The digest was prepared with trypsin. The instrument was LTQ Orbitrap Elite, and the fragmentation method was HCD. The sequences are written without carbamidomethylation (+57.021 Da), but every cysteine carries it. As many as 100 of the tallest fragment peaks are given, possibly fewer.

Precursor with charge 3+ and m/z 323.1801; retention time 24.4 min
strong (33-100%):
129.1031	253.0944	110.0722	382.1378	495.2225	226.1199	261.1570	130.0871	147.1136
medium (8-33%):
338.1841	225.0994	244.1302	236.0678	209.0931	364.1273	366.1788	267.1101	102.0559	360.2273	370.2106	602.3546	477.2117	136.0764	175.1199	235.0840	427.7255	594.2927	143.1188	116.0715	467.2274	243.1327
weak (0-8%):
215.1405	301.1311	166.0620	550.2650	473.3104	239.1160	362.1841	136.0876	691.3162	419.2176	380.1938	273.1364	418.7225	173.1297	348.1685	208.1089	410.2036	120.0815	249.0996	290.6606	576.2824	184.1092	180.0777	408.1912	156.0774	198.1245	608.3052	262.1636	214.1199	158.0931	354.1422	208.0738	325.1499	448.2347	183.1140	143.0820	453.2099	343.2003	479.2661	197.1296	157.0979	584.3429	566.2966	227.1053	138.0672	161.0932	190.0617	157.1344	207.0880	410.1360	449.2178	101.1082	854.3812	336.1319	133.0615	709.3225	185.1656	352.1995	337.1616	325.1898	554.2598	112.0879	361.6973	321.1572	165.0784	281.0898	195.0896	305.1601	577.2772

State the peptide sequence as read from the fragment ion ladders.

Charge 3+ and m/z 323.1801 put the neutral mass of the precursor at 966.518 Da.

Take water plus a proton (19.018) as the start and read the y series from the C-terminus:
y1 147.1136: +128.0958 = K
y2 261.1570: +114.0434 = N
y3 360.2273: +99.0703 = V
y4 473.3104: +113.0831 = L/I
y5 602.3546: +129.0442 = E
Mass difference, last y ion to MH+: 365.17 = unidentified residues

The b ions, taken from the N-terminus, build up from a proton (1.007):
b 366.1788: +365.1715 = unidentified residues
b 495.2225: +129.0437 = E
b 608.3052: +113.0827 = L/I
Delta (MH+ - H2O - last b): 341.21 = unidentified residues

Sequence with mass gaps: [gap 365.1715]ELVNK. Any L could be I.

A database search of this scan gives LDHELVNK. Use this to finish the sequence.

365.1715 Da is LDH, whose residues add up to 365.170.
The whole peptide comes to 966.513 Da, against 966.518 measured.

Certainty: 99%
Annotation: 101.1082 is imm K, 102.0559 is imm E, 110.0722 is imm H, 129.1031 is y1-H2O, 130.0871 is y1-NH3, 147.1136 is y1, 244.1302 is y2-NH3, 261.1570 is y2, 338.1841 is a3, 343.2003 is y3-NH3, 348.1685 is b3-H2O, 360.2273 is y3, 361.6973 is y6-NH3++, 362.1841 is internal HEL-H2O, 364.1273 is internal DHE-H2O, 366.1788 is b3, 370.2106 is y6++, 380.1938 is internal HEL, 382.1378 is internal DHE, 418.7225 is y7-H2O++, 427.7255 is y7++, 467.2274 is a4, 473.3104 is y4, 477.2117 is b4-H2O, 479.2661 is internal HELV, 495.2225 is b4, 584.3429 is y5-H2O, 602.3546 is y5, 608.3052 is b5